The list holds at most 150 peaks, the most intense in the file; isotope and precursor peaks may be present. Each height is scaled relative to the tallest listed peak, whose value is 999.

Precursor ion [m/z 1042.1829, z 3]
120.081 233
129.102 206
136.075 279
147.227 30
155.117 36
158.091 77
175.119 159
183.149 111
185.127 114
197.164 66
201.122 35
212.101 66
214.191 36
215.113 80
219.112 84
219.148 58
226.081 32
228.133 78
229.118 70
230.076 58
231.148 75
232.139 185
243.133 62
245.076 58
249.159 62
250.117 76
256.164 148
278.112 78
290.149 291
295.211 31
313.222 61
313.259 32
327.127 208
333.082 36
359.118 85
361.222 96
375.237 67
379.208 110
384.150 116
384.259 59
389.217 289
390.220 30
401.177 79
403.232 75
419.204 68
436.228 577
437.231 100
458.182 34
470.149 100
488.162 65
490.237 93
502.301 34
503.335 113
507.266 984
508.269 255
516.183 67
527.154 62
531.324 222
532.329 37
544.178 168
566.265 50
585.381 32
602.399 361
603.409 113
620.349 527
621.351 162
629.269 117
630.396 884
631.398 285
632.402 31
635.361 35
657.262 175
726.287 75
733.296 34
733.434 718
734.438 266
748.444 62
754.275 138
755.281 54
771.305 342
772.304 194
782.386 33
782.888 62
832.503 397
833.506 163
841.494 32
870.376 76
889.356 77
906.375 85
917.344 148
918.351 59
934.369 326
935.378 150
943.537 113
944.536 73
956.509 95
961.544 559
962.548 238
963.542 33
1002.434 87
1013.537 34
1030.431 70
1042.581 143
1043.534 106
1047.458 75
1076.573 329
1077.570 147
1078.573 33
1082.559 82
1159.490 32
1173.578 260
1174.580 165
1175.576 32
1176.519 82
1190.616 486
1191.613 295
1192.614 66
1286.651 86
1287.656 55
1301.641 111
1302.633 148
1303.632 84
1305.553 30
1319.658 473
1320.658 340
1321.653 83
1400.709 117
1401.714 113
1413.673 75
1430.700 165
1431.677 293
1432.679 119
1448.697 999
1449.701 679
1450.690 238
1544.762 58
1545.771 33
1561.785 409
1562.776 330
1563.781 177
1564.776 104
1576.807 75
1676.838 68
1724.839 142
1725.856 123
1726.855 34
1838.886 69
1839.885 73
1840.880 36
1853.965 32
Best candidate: KIAAFVPNDGC[Carbamidomethyl]LNYIEENDEVLIAGFGR [very high, 99%]
PTMs: carbamidomethylation on C11
Formula: C139H214N36O44S
Monoisotopic mass: 3123.5335 Da
Explained intensity: 79%
Bonds covered: 24 of 27
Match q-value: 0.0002
Measured neutral mass: 3123.527 Da
Stretches of unproven order: K1-A3, P7-N8
Fragment ions:
imm(F) 120.081
imm(Y) 136.075
y1-NH3 158.091
y1 175.119
IA internal 185.127
EV-CO internal 201.122
PN internal 212.101
a2 214.191
y2-NH3 215.113
AF internal 219.112
LN internal 228.133
EV internal 229.118
ND internal 230.076
y2 232.139
IE internal 243.133
DE internal 245.076
NY-CO internal 250.117
IAA internal 256.164
NY internal 278.112
AAF internal 290.149
b3-H2O 295.211
b3 313.222
PND internal 327.127
END internal 359.118
y3 379.208
PNDG internal 384.150
b4 384.259
AAFV internal 389.217
AAFV internal iso1 390.220
IAAF internal 403.232
y4-NH3 419.204
y4 436.228
y4 iso1 437.231
EEND internal 488.162
y5-NH3 490.237
a5 503.335
y5 507.266
y5 iso1 508.269
b5 531.324
b5 iso1 532.329
PNDGC[Carbamidomethyl] internal 544.178
a6 602.399
y6 620.349
y6 iso1 621.351
b6 630.396
b6 iso1 631.398
b6 iso2 632.402
PNDGC[Carbamidomethyl]L internal 657.262
y7 733.434
y7 iso1 734.438
b14^2+ 782.386
b14^2+ iso1 782.888
y8 832.503
y8 iso1 833.506
b8 841.494
y9-H2O 943.537
y9-H2O iso1 944.536
b9 956.509
y9 961.544
y9 iso1 962.548
b10 1013.537
y10 1076.573
y10 iso1 1077.570
y10 iso2 1078.573
b11 1173.578
b11 iso1 1174.580
b11 iso2 1175.576
y11 1190.616
y11 iso1 1191.613
y11 iso2 1192.614
b12 1286.651
b12 iso1 1287.656
y12-H2O 1301.641
y12-NH3 1302.633
y12-NH3 iso1 1303.632
y12 1319.658
y12 iso1 1320.658
y12 iso2 1321.653
b13 1400.709
b13 iso1 1401.714
y13-H2O 1430.700
y13-NH3 1431.677
y13-NH3 iso1 1432.679
y13 1448.697
y13 iso1 1449.701
y14-NH3 1544.762
y14-NH3 iso1 1545.771
y14 1561.785
prec^2+ 1562.776
b15 1676.838
y15 1724.839
y15 iso1 1725.856
y15 iso2 1726.855
y16 1838.886
y16 iso1 1839.885
y16 iso2 1840.880

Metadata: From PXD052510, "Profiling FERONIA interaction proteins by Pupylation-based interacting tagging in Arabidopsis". Origin (species): Arabidopsis thaliana. Sample details: strain: Col-0; extract: anti-FLAG immunoprecipitation of pupylated proteins. Enzyme used for proteolysis: trypsin. Fragment spectra were generated by HCD and measured on Orbitrap Fusion Lumos.